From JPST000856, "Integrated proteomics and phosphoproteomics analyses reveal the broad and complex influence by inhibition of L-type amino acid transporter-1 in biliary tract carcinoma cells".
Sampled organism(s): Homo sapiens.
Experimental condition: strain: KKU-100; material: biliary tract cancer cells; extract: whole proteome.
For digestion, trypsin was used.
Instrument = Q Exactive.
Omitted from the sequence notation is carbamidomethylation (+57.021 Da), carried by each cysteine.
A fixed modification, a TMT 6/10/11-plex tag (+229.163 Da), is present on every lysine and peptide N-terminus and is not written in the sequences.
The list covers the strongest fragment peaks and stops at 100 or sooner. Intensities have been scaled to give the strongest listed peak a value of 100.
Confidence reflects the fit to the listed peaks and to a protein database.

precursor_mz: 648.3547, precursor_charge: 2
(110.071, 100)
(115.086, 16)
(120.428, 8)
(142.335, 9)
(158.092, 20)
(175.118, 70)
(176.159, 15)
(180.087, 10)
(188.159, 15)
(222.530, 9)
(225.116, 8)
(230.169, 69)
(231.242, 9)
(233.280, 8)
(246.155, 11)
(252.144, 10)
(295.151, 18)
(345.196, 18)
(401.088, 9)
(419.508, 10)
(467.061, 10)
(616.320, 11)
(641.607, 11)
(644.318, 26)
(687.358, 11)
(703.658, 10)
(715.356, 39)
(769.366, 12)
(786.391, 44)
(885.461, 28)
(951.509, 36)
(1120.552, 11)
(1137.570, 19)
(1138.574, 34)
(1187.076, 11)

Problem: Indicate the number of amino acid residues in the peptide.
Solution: 10 residues in total.

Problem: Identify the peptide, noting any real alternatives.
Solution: N(+0.98)GQNAAVVHR (confidence 99%)

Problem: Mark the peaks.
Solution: 110.071 = imm H; 158.092 = y_1-NH3; 175.118 = y_1; 230.169 = whole tag; 295.151 = y_2-NH3; 345.196 = b_1; 616.320 = a_4; 644.318 = b_4; 687.358 = a_5; 715.356 = b_5; 769.366 = b_6-NH3; 786.391 = b_6; 885.461 = b_7; 951.509 = y_9

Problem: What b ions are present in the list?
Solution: b1, b4, b5, b6 and b7.

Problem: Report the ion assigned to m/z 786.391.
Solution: m/z 786.391 is assigned as b_6, that is, the first 6 residues (NGQNAA), charge 1+.

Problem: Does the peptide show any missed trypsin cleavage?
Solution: No.